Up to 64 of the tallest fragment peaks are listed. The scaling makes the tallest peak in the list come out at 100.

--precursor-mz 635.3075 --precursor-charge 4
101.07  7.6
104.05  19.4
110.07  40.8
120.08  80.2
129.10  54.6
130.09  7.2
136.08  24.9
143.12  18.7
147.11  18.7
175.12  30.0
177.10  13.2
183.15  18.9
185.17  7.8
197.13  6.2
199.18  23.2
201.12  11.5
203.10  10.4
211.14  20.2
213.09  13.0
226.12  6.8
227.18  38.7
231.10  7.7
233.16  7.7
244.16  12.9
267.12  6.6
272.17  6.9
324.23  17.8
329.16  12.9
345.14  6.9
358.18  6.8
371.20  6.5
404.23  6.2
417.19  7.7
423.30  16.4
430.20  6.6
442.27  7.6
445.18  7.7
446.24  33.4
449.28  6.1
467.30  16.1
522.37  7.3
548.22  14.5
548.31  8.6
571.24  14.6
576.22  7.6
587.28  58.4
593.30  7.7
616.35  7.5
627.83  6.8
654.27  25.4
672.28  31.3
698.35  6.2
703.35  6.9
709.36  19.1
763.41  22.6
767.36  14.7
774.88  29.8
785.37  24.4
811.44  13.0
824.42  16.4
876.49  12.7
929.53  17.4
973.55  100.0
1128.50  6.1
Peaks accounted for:
| m/z | ion |
|---|---|
| 175.12 | y1 +R |
| 446.24 | y4 +PSS |
| 593.30 | y5 +F |
| 763.41 | y7 +GL |
| 876.49 | y8 +L |
| 973.55 | y9 +P |
| 627.83 | y12(2+) +SGH |
| 709.36 | y13(2+) +Y |
| 774.88 | y14(2+) +M |
| 824.42 | y15(2+) +V |
| 442.27 | int QTLV |
| 445.18 | int YSGH |
| 101.07 | imm(Q) |
| 104.05 | imm(M) |
| 110.07 | imm(H) |
| 120.08 | imm(F) |
| 136.08 | imm(Y) |
Shortlist:
* [+42.0106]-M[+15.9949]TEEQTLVMYSGHPLGLFPSSR (confidence 0.90)
Mods: acetylation on the N-terminus and oxidation on M1
Calculated mass: 2537.1930 Da
Error: +3.1 ppm
Bond coverage: 10 of 21
Taxon: Homo sapiens
Measured neutral mass: 2537.201 Da

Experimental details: Sample organism: Homo sapiens. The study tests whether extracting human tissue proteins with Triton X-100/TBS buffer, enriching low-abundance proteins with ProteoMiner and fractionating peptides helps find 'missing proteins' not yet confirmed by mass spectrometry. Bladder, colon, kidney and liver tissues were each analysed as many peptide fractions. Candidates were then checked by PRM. Sample conditions: material: liver tissue; method: LC-MS/MS, Q Exactive HF. The digest was prepared with trypsin. Fragmentation by HCD.